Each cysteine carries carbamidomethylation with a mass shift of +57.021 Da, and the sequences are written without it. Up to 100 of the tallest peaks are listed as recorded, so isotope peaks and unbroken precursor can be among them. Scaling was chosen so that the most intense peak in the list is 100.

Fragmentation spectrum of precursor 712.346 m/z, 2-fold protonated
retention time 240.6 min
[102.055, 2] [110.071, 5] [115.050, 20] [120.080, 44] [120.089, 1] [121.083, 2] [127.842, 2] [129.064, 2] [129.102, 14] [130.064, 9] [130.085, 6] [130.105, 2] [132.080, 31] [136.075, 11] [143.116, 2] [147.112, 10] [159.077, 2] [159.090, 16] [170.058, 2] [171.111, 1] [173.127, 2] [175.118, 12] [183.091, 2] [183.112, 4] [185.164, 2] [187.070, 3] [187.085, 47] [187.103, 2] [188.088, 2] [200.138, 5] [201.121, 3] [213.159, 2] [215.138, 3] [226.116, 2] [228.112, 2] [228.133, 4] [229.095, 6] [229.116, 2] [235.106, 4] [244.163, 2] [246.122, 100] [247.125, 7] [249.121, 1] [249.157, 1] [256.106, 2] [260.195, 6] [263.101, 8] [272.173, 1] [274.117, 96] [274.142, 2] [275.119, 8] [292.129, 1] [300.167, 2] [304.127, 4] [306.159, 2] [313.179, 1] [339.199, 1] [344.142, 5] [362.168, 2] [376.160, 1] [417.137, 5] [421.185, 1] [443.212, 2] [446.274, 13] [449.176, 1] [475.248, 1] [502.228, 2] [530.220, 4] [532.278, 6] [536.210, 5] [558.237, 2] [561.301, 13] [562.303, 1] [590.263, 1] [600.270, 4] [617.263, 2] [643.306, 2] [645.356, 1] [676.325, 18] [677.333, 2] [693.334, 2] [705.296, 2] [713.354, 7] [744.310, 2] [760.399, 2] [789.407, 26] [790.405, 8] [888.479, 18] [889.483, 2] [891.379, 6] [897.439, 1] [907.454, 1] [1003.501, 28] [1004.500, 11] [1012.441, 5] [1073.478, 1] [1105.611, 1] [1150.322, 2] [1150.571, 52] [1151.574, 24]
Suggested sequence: SWFDVLDDWLK
ID confidence: near certain, 99%
Close rivals: none
Modified residues: none | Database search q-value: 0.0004 | Measured neutral mass: 1422.677 Da | Order taken from the database: S1-W2
What each peak is: 120.080 (imm(F)); 121.083 (imm(F) iso1); 129.102 (y(1)-H2O); 130.085 (y(1)-NH3); 130.105 (y(1)-H2O iso1); 147.112 (y(1)); 159.090 (imm(W)); 185.164 (VL-CO internal); 201.121 (LD-CO internal); 213.159 (VL internal); 229.116 (LD internal); 235.106 (FD-CO internal); 246.122 (a(2)); 247.125 (a(2) iso1); 256.106 (b(2)-H2O); 260.195 (y(2)); 263.101 (FD internal); 272.173 (WL-CO internal); 274.117 (b(2)); 275.119 (b(2) iso1); 300.167 (WL internal); 344.142 (LDD internal); 362.168 (FDV internal); 417.137 (DDW internal); 421.185 (b(3)); 443.212 (DVLD internal); 446.274 (y(3)); 449.176 (WFD internal); 530.220 (LDDW internal); 536.210 (b(4)); 561.301 (y(4)); 562.303 (y(4) iso1); 617.263 (b(5)-H2O); 676.325 (y(5)); 677.333 (y(5) iso1); 789.407 (y(6)); 790.405 (y(6) iso1); 888.479 (y(7)); 889.483 (y(7) iso1); 1003.501 (y(8)); 1004.500 (y(8) iso1); 1150.571 (y(9)); 1151.574 (y(9) iso1)

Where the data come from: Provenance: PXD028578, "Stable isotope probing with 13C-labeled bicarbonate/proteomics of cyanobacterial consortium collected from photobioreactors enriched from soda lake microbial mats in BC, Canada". Derived from Phormidium sp. OSCR. Stable isotope probing with 13C-bicarbonate combined with metaproteomics was used to follow carbon transfer from the cyanobacterium Candidatus Phormidium alkaliphilum to heterotrophic members of an alkaliphilic soda-lake consortium. Cultures from a stirred photobioreactor received 2% 13C bicarbonate under a 16:8 h light:dark cycle. Samples were taken initially and at the end of each day and night over two days. The sample: material: cell pellet; treatment: 13C-bicarbonate (2% 13C); setting: stirred photobioreactor, 16:8 h light:dark. The peptides result from digestion with trypsin. Fragment spectra were generated by HCD and measured on Q Exactive.